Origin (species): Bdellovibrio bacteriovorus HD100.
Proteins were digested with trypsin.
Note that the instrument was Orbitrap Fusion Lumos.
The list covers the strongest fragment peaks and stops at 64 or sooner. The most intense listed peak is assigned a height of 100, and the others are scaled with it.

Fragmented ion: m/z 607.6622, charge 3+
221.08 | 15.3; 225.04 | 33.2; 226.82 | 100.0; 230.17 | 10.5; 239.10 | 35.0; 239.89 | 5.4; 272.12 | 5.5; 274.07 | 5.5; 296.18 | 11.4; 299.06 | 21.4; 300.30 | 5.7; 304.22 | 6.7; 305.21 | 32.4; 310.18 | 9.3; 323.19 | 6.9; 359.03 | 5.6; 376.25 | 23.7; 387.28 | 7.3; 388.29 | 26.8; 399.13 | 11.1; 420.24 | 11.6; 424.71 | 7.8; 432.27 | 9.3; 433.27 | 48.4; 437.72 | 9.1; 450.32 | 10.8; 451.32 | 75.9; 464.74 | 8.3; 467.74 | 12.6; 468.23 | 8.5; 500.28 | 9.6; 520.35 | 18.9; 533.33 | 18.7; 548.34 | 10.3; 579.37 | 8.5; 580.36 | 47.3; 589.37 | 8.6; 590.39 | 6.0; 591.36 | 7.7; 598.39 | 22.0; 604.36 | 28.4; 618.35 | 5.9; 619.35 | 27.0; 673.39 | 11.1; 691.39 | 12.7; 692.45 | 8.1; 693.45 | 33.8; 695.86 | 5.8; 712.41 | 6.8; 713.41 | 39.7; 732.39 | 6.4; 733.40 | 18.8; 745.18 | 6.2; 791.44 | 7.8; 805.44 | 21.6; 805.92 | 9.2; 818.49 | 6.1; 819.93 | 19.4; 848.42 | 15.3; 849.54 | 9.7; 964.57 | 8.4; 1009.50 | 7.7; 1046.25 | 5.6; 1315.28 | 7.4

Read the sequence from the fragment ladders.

The precursor is at m/z 607.6622, its charge is 3+, and its neutral mass is 1819.965 Da.

Reading the y ions from the C-terminus, with water plus a proton (19.018) as the start:
y1 451.32: +432.30 = K(+304.21)
y2 598.39: +147.07 = F
y3 713.41: +115.02 = D
Remaining mass between the last y ion and MH+: 1107.56 = residues not identified by this step

b-ion ladder, read starting at the N-terminus, from a single proton (1.007):
b1 420.24: +419.23 = D with the terminal +304.21
b2 533.33: +113.09 = L/I
b3 604.36: +71.03 = A
b4 691.39: +87.03 = S
b5 805.44: +114.05 = N
b7 1009.50: +204.06 = perhaps C + T, or G + M(+15.99) (order unknown)

Given the precursor mass, the b ion at 1009.50 and the y ion at 713.41 break bonds that are 99.07 apart: V

Reading, N- to C-terminus: [TMTpro]-DLASN<204.06>VDFK[TMTpro] (unresolved stretches are given as masses). L = Leu or Ile.

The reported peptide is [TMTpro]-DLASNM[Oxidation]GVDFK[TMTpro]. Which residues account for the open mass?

Gap 204.06 -> M[Oxidation]G (204.057)
Calculated mass 1819.964 Da; observed 1819.965 Da.

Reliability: 99%
Peak identities:
| m/z | ion |
|---|---|
| 451.32 | y1 |
| 713.41 | y3 |
| 305.21 | whole tag |
| 604.36 | b3 |
| 598.39 | y2 |
| 805.44 | b5 |
| 533.33 | b2 |
| 691.39 | b4 |
| 420.24 | b1 |
| 673.39 | b4-H2O |
| 1009.50 | b7 |
| 272.12 | int(GVD) |